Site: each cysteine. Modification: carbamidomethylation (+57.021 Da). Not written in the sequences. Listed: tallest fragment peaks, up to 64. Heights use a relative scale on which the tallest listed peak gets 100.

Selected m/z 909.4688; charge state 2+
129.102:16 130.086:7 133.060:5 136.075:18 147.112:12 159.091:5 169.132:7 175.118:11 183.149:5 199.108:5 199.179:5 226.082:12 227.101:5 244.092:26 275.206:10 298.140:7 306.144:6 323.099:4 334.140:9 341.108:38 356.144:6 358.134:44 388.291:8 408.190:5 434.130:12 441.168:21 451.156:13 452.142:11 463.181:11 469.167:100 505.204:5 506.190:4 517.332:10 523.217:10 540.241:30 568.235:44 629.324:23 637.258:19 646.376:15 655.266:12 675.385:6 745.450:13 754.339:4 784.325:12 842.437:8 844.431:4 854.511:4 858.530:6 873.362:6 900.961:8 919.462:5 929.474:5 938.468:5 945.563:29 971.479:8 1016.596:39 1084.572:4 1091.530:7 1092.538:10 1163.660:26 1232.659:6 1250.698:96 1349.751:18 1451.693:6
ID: none found

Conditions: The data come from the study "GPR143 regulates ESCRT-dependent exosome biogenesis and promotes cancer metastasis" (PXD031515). Species sampled: Homo sapiens. The instrument was Q Exactive.